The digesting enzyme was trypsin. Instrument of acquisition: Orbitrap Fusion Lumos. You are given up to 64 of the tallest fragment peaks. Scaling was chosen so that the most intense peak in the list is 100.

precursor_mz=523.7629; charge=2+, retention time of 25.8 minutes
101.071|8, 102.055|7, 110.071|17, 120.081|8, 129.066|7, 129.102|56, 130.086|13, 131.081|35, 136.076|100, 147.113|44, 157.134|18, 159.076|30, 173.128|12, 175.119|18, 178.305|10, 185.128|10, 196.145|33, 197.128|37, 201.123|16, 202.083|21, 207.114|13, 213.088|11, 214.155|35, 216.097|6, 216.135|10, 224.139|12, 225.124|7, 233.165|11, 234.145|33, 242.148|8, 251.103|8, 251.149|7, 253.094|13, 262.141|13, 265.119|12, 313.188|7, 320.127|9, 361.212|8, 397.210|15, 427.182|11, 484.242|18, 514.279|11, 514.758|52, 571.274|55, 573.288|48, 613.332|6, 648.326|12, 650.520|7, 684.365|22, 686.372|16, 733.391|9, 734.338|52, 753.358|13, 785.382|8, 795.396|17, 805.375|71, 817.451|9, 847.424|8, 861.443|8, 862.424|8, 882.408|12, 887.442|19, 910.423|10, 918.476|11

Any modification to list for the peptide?
No, nothing to report.

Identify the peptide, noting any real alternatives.
QLAYSSYSK
Match probability: 0.99

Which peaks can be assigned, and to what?
147.113 -> y1 | 234.145 -> y2 | 397.210 -> y3 | 484.242 -> y4 | 571.274 -> y5 | 734.338 -> y6 | 805.375 -> y7 | 242.148 -> b2 | 313.188 -> b3 | 129.102 -> y1-18 | 130.086 -> y1-17 | 216.135 -> y2-18 | 224.139 -> b2-18 | 225.124 -> b2-17 | 882.408 -> b8-18 | 101.071 -> a1 | 214.155 -> a2 | 514.758 -> precursor-18^2+ | 157.134 -> int(LA-28) | 185.128 -> int(LA) | 251.103 -> int(YS) | 136.076 -> imm Y

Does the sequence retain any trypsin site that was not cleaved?
It has none.

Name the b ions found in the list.
b2 and b3.

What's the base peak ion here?
mz=136.076; ion=imm Y; description=the immonium ion of tyrosine